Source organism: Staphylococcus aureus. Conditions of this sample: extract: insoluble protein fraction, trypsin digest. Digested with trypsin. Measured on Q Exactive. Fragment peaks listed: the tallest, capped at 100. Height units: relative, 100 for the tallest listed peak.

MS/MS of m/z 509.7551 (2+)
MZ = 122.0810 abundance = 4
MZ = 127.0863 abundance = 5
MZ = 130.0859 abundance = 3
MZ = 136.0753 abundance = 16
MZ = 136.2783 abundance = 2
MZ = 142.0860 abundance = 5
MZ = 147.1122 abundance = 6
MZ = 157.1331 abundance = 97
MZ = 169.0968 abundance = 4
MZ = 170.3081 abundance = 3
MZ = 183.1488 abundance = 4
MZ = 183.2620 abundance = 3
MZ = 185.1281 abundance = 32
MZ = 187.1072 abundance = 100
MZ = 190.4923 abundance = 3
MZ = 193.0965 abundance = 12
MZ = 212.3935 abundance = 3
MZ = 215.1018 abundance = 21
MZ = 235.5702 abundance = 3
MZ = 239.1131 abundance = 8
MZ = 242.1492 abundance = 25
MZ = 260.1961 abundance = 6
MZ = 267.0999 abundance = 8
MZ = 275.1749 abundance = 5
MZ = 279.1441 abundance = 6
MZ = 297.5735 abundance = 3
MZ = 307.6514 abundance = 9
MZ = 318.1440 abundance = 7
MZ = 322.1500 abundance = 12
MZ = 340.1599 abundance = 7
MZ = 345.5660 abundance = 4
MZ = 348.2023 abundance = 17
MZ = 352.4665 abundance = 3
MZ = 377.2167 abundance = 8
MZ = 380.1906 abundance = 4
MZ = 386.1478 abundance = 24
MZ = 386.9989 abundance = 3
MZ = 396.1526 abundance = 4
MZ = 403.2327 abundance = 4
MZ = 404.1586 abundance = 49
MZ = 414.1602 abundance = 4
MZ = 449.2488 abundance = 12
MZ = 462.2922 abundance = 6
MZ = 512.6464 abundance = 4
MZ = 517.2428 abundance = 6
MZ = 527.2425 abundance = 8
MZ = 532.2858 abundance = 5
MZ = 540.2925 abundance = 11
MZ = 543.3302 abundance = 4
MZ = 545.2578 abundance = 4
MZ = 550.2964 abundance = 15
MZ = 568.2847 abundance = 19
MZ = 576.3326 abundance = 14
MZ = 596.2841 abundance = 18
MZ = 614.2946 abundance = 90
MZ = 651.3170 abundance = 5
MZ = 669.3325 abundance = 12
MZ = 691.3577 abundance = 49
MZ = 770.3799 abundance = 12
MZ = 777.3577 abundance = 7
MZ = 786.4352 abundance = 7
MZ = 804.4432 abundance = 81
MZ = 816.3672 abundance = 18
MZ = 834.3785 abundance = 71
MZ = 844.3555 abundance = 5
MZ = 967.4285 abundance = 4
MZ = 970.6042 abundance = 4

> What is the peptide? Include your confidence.
AIGYPIHTM[Oxidation]
Estimated probability: 99%

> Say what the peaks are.
* 136.0753 = Y immonium
* 157.1331 = a(2)
* 185.1281 = b(2)
* 239.1131 = HT internal
* 242.1492 = b(3)
* 267.0999 = y(2)
* 307.6514 = y(5) 2+
* 318.1440 = GYP internal
* 340.1599 = y(3)-CH4SO
* 348.2023 = PIH internal
* 386.1478 = y(3)-H2O
* 404.1586 = y(3)
* 449.2488 = PIHT internal
* 517.2428 = y(4)
* 550.2964 = y(5)-CH4SO
* 596.2841 = y(5)-H2O
* 614.2946 = y(5)
* 770.3799 = y(7)-CH4SO
* 777.3577 = y(6)
* 816.3672 = y(7)-H2O
* 834.3785 = y(7)

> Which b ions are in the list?
b2 and b3.

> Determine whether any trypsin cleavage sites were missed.
Missed cleavages: none.